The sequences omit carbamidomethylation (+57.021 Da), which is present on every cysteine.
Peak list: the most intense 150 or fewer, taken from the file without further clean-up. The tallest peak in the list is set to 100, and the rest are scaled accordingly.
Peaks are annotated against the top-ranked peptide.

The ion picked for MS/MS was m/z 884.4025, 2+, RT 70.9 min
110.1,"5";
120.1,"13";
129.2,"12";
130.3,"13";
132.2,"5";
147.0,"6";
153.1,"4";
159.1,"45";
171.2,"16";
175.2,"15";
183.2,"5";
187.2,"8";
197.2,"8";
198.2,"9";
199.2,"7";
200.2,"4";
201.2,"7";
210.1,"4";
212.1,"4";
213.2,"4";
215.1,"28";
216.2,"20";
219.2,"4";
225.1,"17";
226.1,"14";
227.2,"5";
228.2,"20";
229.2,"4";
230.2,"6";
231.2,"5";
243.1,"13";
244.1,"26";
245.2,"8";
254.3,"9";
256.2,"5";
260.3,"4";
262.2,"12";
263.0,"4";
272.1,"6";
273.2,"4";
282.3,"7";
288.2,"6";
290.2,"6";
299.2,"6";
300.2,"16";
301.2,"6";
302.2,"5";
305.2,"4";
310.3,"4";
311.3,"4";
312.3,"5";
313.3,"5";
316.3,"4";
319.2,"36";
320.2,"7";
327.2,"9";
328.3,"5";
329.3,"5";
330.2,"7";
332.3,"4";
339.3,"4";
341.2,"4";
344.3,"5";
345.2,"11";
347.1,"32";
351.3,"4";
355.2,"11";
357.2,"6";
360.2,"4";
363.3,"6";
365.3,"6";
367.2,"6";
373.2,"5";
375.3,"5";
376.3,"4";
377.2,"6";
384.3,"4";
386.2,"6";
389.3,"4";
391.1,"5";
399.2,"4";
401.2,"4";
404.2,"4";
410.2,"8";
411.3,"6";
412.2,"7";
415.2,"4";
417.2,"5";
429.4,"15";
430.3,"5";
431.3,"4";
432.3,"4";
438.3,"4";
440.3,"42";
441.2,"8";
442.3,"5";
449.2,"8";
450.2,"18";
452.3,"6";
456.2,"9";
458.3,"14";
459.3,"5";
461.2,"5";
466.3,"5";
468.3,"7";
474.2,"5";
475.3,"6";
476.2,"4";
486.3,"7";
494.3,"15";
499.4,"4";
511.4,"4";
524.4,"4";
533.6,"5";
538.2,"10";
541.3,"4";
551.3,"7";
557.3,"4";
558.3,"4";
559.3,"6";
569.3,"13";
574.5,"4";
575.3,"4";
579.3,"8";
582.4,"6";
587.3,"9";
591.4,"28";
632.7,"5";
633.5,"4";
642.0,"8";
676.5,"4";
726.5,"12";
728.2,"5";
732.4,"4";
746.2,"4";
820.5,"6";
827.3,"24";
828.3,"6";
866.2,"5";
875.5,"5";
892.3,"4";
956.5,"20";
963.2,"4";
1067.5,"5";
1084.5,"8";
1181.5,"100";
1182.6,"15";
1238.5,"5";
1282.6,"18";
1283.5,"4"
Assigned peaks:
- 175.2: y1
- 363.3: y3
- 450.2: y4
- 579.3: y5
- 726.5: y6
- 827.3: y7
- 956.5: y8
- 1084.5: y9
- 1181.5: y10
- 591.4: y10^2
- 1282.6: y11
- 642.0: y11^2
- 243.1: b2
- 300.2: b3
- 486.3: b4
- 587.3: b5
- 288.2: y2-H2O
- 345.2: y3-H2O
- 225.1: b2-H2O
- 468.3: b4-H2O
- 569.3: b5-H2O
- 215.1: a2
- 272.1: a3
- 458.3: a4
- 559.3: a5
- 120.1: imm. F
- 159.1: imm. W
- 828.3: y7 M+1
- 1182.6: y10 M+1
- 1283.5: y11 M+1
Suggested sequence: ELGWTPQETFESGMR
How sure: 99%
Alternatives: none
Modifications: none; Formula: C77H114N20O26S; Monoisotopic mass: 1766.7934 Da; Precursor error: -1.7 ppm; Matched intensity: 37%; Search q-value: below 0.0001

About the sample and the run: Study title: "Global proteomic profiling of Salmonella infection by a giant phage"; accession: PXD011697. This sample is of Salmonella phage SPN3US origin. Sample conditions: material: cells; medium: M9CA medium with glucose. Proteolytic enzyme: trypsin. Which instrument? Orbitrap Fusion Lumos. Fragments were measured at unit resolution, so match them within 0.5 m/z.